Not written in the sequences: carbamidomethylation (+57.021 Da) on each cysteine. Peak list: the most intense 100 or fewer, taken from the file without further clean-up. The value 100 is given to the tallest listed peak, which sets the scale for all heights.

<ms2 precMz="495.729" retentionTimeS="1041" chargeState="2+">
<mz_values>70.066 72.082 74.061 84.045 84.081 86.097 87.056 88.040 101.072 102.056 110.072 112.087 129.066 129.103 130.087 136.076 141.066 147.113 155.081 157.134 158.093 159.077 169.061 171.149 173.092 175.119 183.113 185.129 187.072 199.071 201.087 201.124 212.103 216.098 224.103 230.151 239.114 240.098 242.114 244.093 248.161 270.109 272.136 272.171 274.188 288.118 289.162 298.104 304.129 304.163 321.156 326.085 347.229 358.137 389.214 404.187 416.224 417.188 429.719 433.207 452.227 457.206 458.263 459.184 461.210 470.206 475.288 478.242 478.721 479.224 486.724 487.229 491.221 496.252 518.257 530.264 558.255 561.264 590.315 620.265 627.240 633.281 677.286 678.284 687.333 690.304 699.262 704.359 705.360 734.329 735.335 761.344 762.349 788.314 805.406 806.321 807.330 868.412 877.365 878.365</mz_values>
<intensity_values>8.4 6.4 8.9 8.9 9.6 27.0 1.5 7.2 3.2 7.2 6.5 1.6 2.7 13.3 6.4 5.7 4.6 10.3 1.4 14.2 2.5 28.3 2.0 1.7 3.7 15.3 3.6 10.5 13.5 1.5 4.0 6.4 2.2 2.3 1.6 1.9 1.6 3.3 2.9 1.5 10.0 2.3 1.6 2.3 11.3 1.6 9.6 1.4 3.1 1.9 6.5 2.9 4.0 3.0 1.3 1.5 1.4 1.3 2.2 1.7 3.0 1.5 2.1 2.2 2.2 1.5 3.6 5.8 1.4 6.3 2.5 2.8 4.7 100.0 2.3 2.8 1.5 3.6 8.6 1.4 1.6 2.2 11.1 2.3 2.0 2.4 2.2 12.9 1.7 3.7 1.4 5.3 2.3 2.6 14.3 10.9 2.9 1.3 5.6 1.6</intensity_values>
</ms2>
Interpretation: LAEGESDNR
Probability: 0.99
Not ruled out: none in contention
Chemical formula: C38H63N13O18
Theoretical neutral mass: 989.4414 Da
Intensity explained: 27%
Bonds covered: 8 of 8
Protein: Metastasis-associated protein MTA2 (Mta2, Q9R190)
Location: 161-169
Precursor neutral mass: 989.443 Da
Peak assignments: 175.119 = y1 | 289.162 = y2 | 404.187 = y3 | 491.221 = y4 | 620.265 = y5 | 677.286 = y6 | 806.321 = y7 | 877.365 = y8 | 185.129 = b2 | 158.093 = y1-NH3 | 272.136 = y2-NH3 | 788.314 = y7-H2O | 157.134 = a2 | 486.724 = prec-H2O++ | 84.045 = immonium E-H2O | 86.097 = immonium L/I | 87.056 = immonium N | 88.040 = immonium D | 102.056 = immonium E | 112.087 = immonium R-NH3 | 487.229 = prec-H2O++ isotope | 678.284 = y6 isotope | 807.330 = y7 isotope | 878.365 = y8 isotope

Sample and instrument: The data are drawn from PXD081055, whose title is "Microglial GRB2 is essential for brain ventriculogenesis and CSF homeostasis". Sample species: Mus musculus. Experimental condition: material: whole brain; genotype: microglia-specific Grb2 knockout (Cx3cr1-Cre Grb2 fl/fl); health: hydrocephalus. Enzymatic digestion was performed using trypsin. How were the spectra acquired? On Q Exactive Plus, using HCD.